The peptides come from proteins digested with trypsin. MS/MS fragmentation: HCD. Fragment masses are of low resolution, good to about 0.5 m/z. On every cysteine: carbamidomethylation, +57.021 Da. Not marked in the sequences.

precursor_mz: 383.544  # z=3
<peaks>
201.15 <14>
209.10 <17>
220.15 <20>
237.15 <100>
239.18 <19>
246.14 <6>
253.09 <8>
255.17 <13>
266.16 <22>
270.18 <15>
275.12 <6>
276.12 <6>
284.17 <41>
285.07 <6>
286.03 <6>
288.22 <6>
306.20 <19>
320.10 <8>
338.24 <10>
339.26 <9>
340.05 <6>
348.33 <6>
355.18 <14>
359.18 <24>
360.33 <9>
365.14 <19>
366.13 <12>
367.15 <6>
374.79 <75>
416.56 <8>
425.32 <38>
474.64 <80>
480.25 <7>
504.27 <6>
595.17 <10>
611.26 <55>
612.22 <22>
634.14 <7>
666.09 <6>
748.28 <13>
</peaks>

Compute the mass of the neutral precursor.
The expression (m/z − 1.00728) × 3 evaluates to 1147.610 Da.

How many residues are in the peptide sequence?
10 residues in total.

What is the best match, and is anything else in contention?
SLVTHHDALR 0.99

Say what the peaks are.
m/z 201.15: b2
m/z 284.17: y7^3
m/z 288.22: y2
m/z 306.20: y5^2
m/z 338.24: b6^2
m/z 359.18: y3
m/z 374.79: y6^2
m/z 425.32: y7^2
m/z 474.64: y8^2
m/z 611.26: y5
m/z 612.22: y5 13C
m/z 748.28: y6

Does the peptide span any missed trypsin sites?
None.

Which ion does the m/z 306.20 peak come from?
m/z 306.20: y5^2, the last 5 residues (HDALR), charge 2+.

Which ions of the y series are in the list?
y2, y3, y5, y6, y7 and y8.

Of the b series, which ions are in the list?
b2 and b6.